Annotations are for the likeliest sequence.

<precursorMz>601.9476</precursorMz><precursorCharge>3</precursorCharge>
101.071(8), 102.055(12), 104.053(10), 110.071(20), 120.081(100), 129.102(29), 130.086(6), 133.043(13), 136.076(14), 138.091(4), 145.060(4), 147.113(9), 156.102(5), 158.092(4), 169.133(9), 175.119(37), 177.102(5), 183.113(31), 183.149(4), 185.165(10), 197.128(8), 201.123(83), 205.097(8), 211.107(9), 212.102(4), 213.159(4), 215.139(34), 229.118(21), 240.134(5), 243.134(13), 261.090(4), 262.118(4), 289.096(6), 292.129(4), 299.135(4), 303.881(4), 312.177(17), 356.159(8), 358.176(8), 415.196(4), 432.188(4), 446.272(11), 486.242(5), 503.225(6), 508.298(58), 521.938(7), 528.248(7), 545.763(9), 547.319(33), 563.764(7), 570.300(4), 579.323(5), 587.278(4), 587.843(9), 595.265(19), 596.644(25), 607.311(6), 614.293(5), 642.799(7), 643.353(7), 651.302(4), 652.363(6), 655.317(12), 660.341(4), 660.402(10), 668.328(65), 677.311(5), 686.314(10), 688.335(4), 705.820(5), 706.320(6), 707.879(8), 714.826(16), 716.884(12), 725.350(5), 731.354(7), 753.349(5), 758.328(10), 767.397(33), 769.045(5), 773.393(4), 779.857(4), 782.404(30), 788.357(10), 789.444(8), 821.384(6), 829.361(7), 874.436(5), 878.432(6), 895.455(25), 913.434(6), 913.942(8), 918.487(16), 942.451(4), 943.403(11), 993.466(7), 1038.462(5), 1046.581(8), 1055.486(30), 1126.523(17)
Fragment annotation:
mz,ion
175.119,y1 +R
312.177,y2 +H
508.298,y4 +PV
668.328,y5 +C[Carbamidomethyl]
767.397,y6 +V
895.455,y7 +Q
1055.486,y8 +C[Carbamidomethyl]
528.248,y8++
1126.523,y9 +A
563.764,y9++
614.293,y10++ +T
642.799,y11++ +G
686.314,y12++ +S
714.826,y13++ +G
788.357,y14++ +F
229.118,b2 +EV
158.092,y1-NH3
651.302,y5-NH3
878.432,y7-NH3
1038.462,y8-NH3
677.311,y12-H2O++
705.820,y13-H2O++
211.107,b2-H2O
358.176,b3-H2O
415.196,b4-H2O
102.055,a1
201.123,a2
145.060,int(GS)
169.133,int(PV-CO)
177.102,int(FG-CO)
197.128,int(PV)
205.097,int(FG)
289.096,int(C[Carbamidomethyl]Q)
292.129,int(FGS)
101.071,imm Q
110.071,imm H
120.081,imm F
133.043,imm C(cam)
706.320,y13-H2O++ isotope
Proposed sequence: EVFGSGTAC[Carbamidomethyl]QVC[Carbamidomethyl]PVHR
Posterior probability: 99%
Mods: carbamidomethylation on C9 and carbamidomethylation on C12 | Formula: C75H118N24O24S2 | Calculated monoisotopic mass: 1802.8192 Da | Precursor mass error: +1.0 ppm | Bond coverage: 13 of 15 | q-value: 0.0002 | Protein match: Branched-chain-amino-acid aminotransferase, mitochondrial (BCAT2, O15382) | Position in protein: 334-349 | Species: Homo sapiens
Probable co-eluting peptide: ELMEEKKEEITGTLR/3 at m/z 602.65, with b2 243.134, y4 446.272, y5 547.319, y6 660.402, y7 789.444, y8 918.487, y9 1046.581

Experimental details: Sample source (organism): Homo sapiens. Sample conditions: material: right atrium biopsy; clinical group: mitral valve regurgitation; fraction: 10. The protein sample was treated with trypsin for digestion. The mass spectrometer used was Q Exactive, with HCD as the fragmentation method.